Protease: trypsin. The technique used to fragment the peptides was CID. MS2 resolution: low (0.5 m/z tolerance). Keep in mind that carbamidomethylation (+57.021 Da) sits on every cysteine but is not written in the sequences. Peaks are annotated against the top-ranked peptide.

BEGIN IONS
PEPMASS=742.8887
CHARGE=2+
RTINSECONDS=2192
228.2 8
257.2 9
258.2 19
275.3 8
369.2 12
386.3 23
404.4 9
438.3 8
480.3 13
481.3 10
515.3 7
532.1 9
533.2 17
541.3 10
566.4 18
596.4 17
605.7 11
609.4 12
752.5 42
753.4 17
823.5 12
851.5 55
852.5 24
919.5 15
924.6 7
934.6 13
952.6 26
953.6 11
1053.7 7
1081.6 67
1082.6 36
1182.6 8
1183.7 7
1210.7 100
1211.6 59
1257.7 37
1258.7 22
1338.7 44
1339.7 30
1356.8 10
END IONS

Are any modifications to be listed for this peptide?
Modifications to report: none.

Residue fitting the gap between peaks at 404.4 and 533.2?
Taking the difference yields 128.8, in agreement with glutamate (E), residue mass 129.0.

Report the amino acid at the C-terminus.
K = lysine.

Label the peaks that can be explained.
b2+ = 228.2 | y2-H2O+ = 257.2 | y2-NH3+ = 258.2 | y2+ = 275.3 | y3-H2O+ = 386.3 | y3+ = 404.4 | b4+ = 438.3 | y4+ = 533.2 | b10++ = 541.3 | b5+ = 566.4 | b7+ = 752.5 | b7+ iso1 = 753.4 | a8+ = 823.5 | b8+ = 851.5 | b8+ iso1 = 852.5 | y8+ = 919.5 | a9+ = 924.6 | b9-H2O+ = 934.6 | b9+ = 952.6 | b9+ iso1 = 953.6 | a10+ = 1053.7 | b10+ = 1081.6 | b10+ iso1 = 1082.6 | a11+ = 1182.6 | b11+ = 1210.7 | b11+ iso1 = 1211.6 | y11+ = 1257.7 | y11+ iso1 = 1258.7 | b12+ = 1338.7 | b12+ iso1 = 1339.7

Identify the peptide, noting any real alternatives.
ARPIQGEVTEEQK
Confidence: high, 99%

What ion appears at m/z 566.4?
Ion b5+ is the peak at m/z 566.4: the first 5 residues (ARPIQ), charge 1+.

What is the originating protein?
ATP-dependent RNA helicase (rhlB, Q6MHS8, Bdellovibrio bacteriovorus), residues 66 to 78.

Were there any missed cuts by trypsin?
Missed cleavages: none.

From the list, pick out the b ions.
b2, b4, b5, b7, b8, b9, b10, b11 and b12.